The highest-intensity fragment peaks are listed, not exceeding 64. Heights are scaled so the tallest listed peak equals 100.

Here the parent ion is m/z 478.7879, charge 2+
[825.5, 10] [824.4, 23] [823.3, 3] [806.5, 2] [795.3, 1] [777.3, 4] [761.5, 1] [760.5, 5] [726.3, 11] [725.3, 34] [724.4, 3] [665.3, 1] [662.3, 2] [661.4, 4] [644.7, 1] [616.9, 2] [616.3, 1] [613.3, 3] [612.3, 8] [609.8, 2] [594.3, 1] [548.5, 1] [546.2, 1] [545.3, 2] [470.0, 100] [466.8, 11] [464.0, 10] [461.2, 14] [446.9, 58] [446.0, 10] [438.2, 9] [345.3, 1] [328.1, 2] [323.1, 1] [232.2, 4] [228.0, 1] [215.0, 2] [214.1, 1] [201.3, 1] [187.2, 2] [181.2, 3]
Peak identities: y6 612.3; y7 +L 725.3; y8 +V 824.4; b2 +K[+4.0251]V 232.2; p-H2O 2+ 470.0; y6 iso1 613.3; y7 iso1 726.3; y8 iso1 825.5
Candidate: K[+4.0251]VLEAGM[+15.9949]GK[+4.0251] [0.99]
Mass error: +0.0 ppm
Cleavages seen: 3 of 8
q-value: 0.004
Protein: Protein deacetylase HDAC6 (HDAC6, Q9UBN7)
Species: Homo sapiens

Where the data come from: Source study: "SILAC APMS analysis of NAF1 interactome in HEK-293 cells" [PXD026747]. Origin (species): Homo sapiens. Experimental condition: strain: Flp-In T-REx 293; material: cells; time: 3 h induction. The peptides result from digestion with trypsin. Spectra were acquired on LTQ Orbitrap Elite. Fragments were measured at unit resolution, so match them within 0.5 m/z.